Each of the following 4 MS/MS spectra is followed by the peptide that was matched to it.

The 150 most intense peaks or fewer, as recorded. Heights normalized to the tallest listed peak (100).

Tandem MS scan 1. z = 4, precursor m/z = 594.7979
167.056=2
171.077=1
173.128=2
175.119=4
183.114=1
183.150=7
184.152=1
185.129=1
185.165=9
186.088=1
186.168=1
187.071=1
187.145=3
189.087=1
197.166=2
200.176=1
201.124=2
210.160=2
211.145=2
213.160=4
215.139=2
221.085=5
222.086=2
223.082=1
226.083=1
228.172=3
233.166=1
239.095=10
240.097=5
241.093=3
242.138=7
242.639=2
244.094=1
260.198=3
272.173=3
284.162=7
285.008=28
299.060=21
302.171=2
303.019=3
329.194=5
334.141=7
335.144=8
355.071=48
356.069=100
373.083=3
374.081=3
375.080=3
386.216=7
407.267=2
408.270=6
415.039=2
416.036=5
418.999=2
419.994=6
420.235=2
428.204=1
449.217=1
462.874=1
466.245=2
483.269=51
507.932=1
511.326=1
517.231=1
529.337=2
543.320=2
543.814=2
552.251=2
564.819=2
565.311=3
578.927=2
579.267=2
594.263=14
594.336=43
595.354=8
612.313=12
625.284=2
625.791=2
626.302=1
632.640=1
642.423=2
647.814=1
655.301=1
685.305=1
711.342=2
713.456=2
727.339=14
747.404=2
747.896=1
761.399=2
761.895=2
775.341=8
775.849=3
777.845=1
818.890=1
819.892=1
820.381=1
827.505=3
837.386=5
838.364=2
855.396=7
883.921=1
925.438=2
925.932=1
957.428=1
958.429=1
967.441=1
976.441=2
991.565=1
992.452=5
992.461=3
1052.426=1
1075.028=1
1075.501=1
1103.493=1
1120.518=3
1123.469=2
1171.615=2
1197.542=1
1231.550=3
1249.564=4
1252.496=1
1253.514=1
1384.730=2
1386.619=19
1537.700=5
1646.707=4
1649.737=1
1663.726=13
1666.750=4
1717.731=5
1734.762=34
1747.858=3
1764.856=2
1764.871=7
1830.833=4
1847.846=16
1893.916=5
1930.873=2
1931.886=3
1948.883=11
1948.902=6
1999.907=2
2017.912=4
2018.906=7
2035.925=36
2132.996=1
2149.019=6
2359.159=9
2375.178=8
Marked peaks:
171.077,internal-ST-H2O
173.128,internal-LS-CO
175.119,y1
183.114,internal-LS-H2O
185.129,internal-LA
185.165,internal-VL-CO
186.088,internal-AN
186.168,internal-VL-CO iso1
187.145,internal-TL-CO
189.087,internal-ST
200.176,a2
201.124,internal-LS
210.160,b2-H2O
211.145,b2-NH3
213.160,internal-VL
215.139,internal-TL
228.172,b2
242.138,y5²⁺
242.639,y5²⁺ iso1
244.094,internal-QD
284.162,internal-LST-H2O
302.171,internal-LST
329.194,y3
386.216,y4
428.204,y8²⁺
462.874,y12³⁺
466.245,y5-NH3
483.269,y5
507.932,b13³⁺
511.326,b5-H2O
517.231,y13³⁺
529.337,b5
552.251,y10-NH3²⁺
578.927,y15³⁺
612.313,y6
625.284,y11²⁺
642.423,b6
685.305,y12-NH3²⁺
713.456,b7
727.339,y7
761.399,b13²⁺
761.895,b13²⁺ iso1
775.341,y13²⁺
775.849,y13²⁺ iso1
827.505,b8
837.386,y8-H2O
838.364,y8-NH3
855.396,y8
992.452,y9
1103.493,y10-NH3
1120.518,y10
1231.550,y11-H2O
1249.564,y11
1384.730,b12
1386.619,y12
1646.707,y14-NH3
1663.726,y14
1717.731,y15-NH3
1734.762,y15
1747.858,b15-NH3
1764.871,b15
1830.833,y16-NH3
1847.846,y16
1893.916,b16
1930.873,y17-H2O
1931.886,y17-NH3
1948.883,y17
2017.912,y18-H2O
2018.906,y18-NH3
2035.925,y18
2149.019,y19
Match: KVLSTLANYHEQHQDEPGPGR
How sure: very high
Lower-ranked matches: none close
Modifications: none
Calculated mass: 2375.1618 Da
Mass error: +0.3 ppm
Organism: Enterobacter cloacae
Residues whose order the peaks leave open: K1-V2, P19-G20

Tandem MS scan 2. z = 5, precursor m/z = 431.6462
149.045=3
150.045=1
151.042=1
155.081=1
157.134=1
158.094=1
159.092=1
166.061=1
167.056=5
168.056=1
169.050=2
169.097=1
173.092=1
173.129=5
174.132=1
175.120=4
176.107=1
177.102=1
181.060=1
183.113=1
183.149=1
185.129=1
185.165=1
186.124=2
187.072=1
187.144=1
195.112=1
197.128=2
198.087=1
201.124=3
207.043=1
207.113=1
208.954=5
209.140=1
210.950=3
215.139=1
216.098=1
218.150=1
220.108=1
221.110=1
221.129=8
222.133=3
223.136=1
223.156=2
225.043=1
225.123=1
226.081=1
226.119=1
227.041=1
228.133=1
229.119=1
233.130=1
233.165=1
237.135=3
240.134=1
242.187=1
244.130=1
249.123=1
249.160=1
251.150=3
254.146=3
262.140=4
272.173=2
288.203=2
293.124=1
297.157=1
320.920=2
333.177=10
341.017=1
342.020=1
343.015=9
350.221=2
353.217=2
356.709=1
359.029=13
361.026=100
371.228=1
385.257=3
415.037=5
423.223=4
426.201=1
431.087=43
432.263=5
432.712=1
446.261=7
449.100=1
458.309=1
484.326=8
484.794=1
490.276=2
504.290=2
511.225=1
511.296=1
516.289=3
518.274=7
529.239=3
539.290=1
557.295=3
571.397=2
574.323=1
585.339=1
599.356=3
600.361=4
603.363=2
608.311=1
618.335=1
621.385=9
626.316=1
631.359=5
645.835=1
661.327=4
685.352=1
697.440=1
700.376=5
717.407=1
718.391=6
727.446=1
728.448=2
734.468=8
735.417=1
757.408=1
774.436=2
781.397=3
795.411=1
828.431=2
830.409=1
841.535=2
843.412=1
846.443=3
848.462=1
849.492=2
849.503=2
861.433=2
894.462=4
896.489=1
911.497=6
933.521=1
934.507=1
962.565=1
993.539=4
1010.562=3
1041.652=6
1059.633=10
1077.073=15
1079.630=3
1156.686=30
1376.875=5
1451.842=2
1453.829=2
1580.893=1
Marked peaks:
158.094,y1-NH3
175.120,y1
242.187,b2
272.173,y2
353.217,b3-H2O
371.228,b3
385.257,y3
484.326,y4
539.290,b5-NH3
621.385,y5
685.352,b6
734.468,y6
848.462,y15-NH3²⁺
849.492,y7
933.521,b17-NH3²⁺
1059.633,y9
1156.686,y10
1451.842,y13-H2O
1580.893,y14-H2O
Match: IKEANEQGKPPLDIHVLPR
How sure: very high
Lower-ranked matches: none close
Modifications: none
Calculated mass: 2153.1957 Da
Mass error: -0.5 ppm
Organism: Enterobacter cloacae
Residues whose order the peaks leave open: I1-K2, A4-E6, Q7-K9, P11-L12

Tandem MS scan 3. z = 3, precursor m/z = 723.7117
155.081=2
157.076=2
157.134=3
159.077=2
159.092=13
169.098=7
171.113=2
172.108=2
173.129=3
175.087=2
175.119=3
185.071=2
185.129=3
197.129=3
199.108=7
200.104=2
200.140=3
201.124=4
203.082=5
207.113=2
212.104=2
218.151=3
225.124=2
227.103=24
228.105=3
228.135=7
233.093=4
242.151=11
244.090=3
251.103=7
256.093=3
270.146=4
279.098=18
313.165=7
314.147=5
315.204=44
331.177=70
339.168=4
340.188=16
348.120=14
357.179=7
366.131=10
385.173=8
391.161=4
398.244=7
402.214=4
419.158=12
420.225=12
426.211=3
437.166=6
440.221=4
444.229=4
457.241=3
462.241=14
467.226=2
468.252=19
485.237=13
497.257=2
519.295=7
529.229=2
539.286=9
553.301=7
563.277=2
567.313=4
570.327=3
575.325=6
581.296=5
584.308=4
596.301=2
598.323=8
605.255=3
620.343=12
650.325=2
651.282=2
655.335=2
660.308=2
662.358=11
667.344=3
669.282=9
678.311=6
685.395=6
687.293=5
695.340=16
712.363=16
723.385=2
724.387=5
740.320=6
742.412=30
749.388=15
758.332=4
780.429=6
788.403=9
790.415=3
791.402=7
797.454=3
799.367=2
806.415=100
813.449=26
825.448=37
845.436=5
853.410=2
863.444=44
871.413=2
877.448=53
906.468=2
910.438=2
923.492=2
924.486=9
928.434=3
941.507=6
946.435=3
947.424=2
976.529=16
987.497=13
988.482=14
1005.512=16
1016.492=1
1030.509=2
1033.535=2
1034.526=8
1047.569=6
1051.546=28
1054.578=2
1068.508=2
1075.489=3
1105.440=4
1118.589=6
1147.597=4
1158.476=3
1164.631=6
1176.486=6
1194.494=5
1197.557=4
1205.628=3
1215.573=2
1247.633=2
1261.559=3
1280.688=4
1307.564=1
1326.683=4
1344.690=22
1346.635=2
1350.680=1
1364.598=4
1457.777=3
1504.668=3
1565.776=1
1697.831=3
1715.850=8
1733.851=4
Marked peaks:
169.098,internal-PA
171.113,internal-GL
172.108,internal-QA-CO
199.108,internal-PE-CO
200.104,internal-QA
200.140,y2-H2O
201.124,y2-NH3
218.151,y2
227.103,internal-PE
228.105,internal-PE iso1
228.135,internal-LN
242.151,b3
315.204,y3
339.168,b4-NH3
340.188,internal-LPE
357.179,internal-LNE
398.244,y4-CH4SO
444.229,y4-H2O
457.241,a5
462.241,y4
467.226,b5-H2O
485.237,b5
539.286,internal-PELQA
570.327,a6
575.325,y5
581.296,b6-NH3
598.323,b6
662.358,y6
685.395,y7-CH4SO
695.340,b7-NH3
712.363,b7
742.412,y8-CH4SO
749.388,y7
788.403,y8-H2O
797.454,a8
806.415,y8
813.449,y9-CH4SO
825.448,b8
877.448,y9
941.507,y10-CH4SO
987.497,y10-H2O
988.482,y10-NH3
1005.512,y10
1033.535,b10-H2O
1034.526,b10-NH3
1051.546,b10
1118.589,y11
1147.597,b11-NH3
1164.631,b11
1247.633,y12
1280.688,y13-CH4SO
1326.683,y13-H2O
1344.690,y13
1457.777,y14
Match: AGLNEINLPELQAGSSIM(ox)PAK
How sure: very high
Lower-ranked matches: none close
Modifications: oxidation on M18
Calculated mass: 2168.1147 Da
Mass error: -0.7 ppm
Residues whose order the peaks leave open: A1-L3, N4-E5, A20-K21

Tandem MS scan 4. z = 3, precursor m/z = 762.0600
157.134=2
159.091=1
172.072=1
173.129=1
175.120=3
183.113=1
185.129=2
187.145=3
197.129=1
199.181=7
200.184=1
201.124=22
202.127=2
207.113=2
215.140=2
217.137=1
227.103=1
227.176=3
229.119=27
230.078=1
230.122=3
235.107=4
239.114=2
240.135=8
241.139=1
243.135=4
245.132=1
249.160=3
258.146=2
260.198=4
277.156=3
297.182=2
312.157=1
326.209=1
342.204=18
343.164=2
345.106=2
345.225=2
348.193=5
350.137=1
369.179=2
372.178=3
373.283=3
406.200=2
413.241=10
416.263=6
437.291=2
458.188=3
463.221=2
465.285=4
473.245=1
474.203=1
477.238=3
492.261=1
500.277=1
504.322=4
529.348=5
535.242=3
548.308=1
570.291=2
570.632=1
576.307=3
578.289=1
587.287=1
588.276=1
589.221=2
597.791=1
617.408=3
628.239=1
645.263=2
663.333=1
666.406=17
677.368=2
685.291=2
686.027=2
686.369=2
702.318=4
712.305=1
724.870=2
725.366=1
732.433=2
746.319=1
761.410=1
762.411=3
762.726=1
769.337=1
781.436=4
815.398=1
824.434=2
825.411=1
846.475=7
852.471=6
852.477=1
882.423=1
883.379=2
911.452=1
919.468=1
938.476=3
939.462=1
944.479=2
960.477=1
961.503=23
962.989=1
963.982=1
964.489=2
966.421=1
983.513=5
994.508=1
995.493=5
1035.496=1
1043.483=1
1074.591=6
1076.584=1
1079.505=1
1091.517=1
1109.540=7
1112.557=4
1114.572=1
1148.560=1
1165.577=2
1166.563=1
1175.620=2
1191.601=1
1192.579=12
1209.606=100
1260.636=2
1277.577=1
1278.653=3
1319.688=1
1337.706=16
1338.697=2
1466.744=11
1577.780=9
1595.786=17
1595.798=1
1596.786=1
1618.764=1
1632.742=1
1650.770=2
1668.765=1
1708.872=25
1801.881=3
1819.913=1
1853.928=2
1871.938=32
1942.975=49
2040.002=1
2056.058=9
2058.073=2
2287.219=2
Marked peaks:
157.134,internal-IA-CO
175.120,y1
185.129,internal-IA
199.181,internal-LI-CO
200.184,internal-LI-CO iso1
201.124,a2
202.127,a2 iso1
207.113,internal-AY-CO
215.140,internal-LE-CO
227.103,internal-PE
227.176,internal-LI
229.119,b2
230.122,b2 iso1
235.107,internal-AY
240.135,internal-EK-H2O
241.139,internal-EK-H2O iso1
243.135,internal-LE
249.160,internal-YL-CO
258.146,internal-EK
277.156,internal-YL
342.204,b3
345.225,y3
348.193,internal-IAY
372.178,internal-LEE
406.200,internal-YLE
413.241,b4
416.263,y4
477.238,internal-AYLE
492.261,y9²⁺
529.348,y5
535.242,internal-YLEE
548.308,a5
576.307,b5
666.406,y6
686.027,y18³⁺
724.870,y13-H2O²⁺
725.366,y13-H2O²⁺ iso1
781.436,y7
852.471,y8
962.989,y17-H2O²⁺
983.513,y9
1112.557,y10
1191.601,y11-H2O
1192.579,y11-NH3
1209.606,y11
1319.688,y12-H2O
1337.706,y12
1466.744,y13
1577.780,y14-H2O
1595.786,y14
1596.786,y14 iso1
1618.764,b14
1708.872,y15
1853.928,y16-H2O
1871.938,y16
1942.975,y17
2056.058,y18
Match: DLIAYLEEKPEMADHLAAVR
How sure: very high
Lower-ranked matches: none close
Modifications: none
Calculated mass: 2283.1569 Da
Mass error: +0.5 ppm
Residues whose order the peaks leave open: D1-L2, A18-V19

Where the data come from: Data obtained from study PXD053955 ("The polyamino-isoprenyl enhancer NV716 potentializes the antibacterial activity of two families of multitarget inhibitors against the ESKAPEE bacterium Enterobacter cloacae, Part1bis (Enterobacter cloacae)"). The sample under study is from Enterobacter cloacae. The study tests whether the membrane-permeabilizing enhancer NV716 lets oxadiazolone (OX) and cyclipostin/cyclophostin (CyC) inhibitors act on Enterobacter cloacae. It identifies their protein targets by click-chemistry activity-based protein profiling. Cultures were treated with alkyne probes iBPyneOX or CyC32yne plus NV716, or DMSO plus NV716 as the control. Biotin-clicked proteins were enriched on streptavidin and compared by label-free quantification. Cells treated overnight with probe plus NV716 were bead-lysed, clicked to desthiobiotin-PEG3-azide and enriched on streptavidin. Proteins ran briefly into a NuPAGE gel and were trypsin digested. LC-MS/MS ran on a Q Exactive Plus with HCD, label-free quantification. Cleaved with trypsin. Instrument: Q Exactive Plus. Processing: isotope clusters collapsed and converted to charge 1; other peaks left as measured.